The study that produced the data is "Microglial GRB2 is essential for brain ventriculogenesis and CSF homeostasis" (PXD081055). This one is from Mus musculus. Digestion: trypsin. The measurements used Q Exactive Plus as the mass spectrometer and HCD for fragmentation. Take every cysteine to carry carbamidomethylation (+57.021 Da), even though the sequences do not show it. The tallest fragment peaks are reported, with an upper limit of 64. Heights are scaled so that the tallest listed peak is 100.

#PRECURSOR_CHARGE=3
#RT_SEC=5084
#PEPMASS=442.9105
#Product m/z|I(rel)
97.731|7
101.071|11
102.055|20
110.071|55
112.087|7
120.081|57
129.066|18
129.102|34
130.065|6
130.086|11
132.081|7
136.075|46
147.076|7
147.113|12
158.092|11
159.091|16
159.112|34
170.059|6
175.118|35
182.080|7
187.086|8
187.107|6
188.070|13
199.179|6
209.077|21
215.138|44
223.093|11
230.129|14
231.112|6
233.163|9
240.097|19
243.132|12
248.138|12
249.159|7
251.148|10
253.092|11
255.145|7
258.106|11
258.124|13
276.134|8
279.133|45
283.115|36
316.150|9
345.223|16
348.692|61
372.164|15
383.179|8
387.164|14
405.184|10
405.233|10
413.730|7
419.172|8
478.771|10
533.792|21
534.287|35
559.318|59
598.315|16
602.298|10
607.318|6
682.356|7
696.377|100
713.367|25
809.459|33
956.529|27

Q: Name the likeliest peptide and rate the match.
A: IEQFIHDVGLR 99%

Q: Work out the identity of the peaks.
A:
  696.377 y6+
  348.692 y6++
  559.318 y5+
  120.081 immonium F
  110.071 immonium H
  215.138 a2+
  175.118 y1+
  534.287 y9-NH3++
  809.459 y7+
  956.529 y8+
  533.792 y9-H2O++
  102.055 immonium E
  240.097 int. EQ-H2O
  345.223 y3+
  598.315 y10-H2O++
  243.132 b2+
  248.138 int. QF-CO
  258.106 int. EQ
  101.071 immonium Q
  253.092 int. HD
  158.092 y1-NH3+
  478.771 y8++
  251.148 int. IH
  405.233 y7++
  276.134 int. QF
  112.087 immonium R-NH3
  607.318 y10++

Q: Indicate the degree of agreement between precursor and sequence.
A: The mass error is +0.4 ppm, as the calculated m/z is 442.9103.

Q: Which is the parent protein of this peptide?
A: Membrane-associated phosphatidylinositol transfer protein 1 (Pitpnm1, O35954), residues 206 to 216.

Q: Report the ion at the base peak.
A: m/z 696.377 represents y6+, namely the last 6 residues (HDVGLR), charge 1+.

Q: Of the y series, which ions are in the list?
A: y1, y3, y5, y6, y7, y8 and y10.